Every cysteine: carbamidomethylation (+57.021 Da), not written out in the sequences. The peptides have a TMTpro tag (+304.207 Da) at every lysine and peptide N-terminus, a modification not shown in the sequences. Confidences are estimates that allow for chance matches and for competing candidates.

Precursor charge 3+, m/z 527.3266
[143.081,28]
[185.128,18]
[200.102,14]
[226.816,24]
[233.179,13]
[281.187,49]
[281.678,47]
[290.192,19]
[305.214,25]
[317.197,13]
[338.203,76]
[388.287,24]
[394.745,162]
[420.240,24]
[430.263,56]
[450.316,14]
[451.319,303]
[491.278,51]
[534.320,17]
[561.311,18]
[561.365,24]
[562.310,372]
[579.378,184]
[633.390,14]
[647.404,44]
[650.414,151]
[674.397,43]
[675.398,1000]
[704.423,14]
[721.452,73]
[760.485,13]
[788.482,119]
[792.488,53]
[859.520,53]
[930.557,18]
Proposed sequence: DAALIAAAQK
Match probability: 99%
Formula: C58[13C]14H124N14[15N]4O20; Mass error: -0.7 ppm; Bonds covered: 9 of 9; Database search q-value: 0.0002; Neutral mass: 1578.958 Da; Order taken from the database: none
Fragment annotation:
143.081  internal-AA
185.128  internal-AL
200.102  internal-AQ
281.678  y(2)-NH3^2+
290.192  y(2)^2+
305.214  intact tag
317.197  y(3)-NH3^2+
420.240  b(1)
451.319  y(1)
491.278  b(2)
534.320  a(3)
561.365  y(2)-H2O
562.310  b(3)
579.378  y(2)
633.390  y(3)-NH3
647.404  a(4)
650.414  y(3)
675.398  b(4)
704.423  y(4)-NH3
721.452  y(4)
760.485  a(5)
788.482  b(5)
792.488  y(5)
859.520  b(6)
930.557  b(7)

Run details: The digest was prepared with trypsin. Instrument = Orbitrap Fusion Lumos.